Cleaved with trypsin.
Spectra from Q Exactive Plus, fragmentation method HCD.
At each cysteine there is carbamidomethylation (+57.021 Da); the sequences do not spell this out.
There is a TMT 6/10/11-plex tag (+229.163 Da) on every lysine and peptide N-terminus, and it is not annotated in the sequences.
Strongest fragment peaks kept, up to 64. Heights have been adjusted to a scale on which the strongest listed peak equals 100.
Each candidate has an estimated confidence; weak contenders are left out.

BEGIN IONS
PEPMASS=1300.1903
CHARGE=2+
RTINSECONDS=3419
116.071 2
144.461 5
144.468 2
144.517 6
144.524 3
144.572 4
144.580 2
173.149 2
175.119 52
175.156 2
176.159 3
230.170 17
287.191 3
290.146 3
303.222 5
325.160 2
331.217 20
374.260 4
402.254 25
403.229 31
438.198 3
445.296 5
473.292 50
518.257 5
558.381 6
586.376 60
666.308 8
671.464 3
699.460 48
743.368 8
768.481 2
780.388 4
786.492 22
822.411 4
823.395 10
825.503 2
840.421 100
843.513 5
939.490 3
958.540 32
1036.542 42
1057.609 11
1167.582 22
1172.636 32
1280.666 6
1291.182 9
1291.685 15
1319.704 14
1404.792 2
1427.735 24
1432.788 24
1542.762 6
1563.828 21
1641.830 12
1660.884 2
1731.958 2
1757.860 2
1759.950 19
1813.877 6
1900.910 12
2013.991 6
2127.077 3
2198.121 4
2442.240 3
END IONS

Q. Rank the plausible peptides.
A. TAALLSGDVDFIMPVPPQDLDR, probability 0.99

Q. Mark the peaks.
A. y1+ at 175.119, tag ion at 230.170, y2+ at 290.146, a1+ at 303.222, b1+ at 331.217, a2+ at 374.260, b2+ at 402.254, y3+ at 403.229, internal PPQD at 438.198, a3+ at 445.296, b3+ at 473.292, y4+ at 518.257, a4+ at 558.381, b4+ at 586.376, internal PPQDLD at 666.308, a5+ at 671.464, b5+ at 699.460, y6+ at 743.368, b6-H2O+ at 768.481, b6+ at 786.492, y7-H2O+ at 822.411, y7-NH3+ at 823.395, b7-H2O+ at 825.503, y7+ at 840.421, b7+ at 843.513, y8+ at 939.490, b8+ at 958.540, y9+ at 1036.542, b9+ at 1057.609, y10+ at 1167.582, b10+ at 1172.636, y11+ at 1280.666, precursor-H2O++ at 1291.182, precursor-H2O++ isotope at 1291.685, b11+ at 1319.704, a12+ at 1404.792, y12+ at 1427.735, b12+ at 1432.788, y13+ at 1542.762, b13+ at 1563.828, y14+ at 1641.830, b14+ at 1660.884, a15+ at 1731.958, b15+ at 1759.950, y16+ at 1813.877, y17+ at 1900.910, y18+ at 2013.991, y19+ at 2127.077, y20+ at 2198.121

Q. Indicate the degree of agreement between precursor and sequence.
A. The expected m/z is 1300.1856, making the error +3.6 ppm.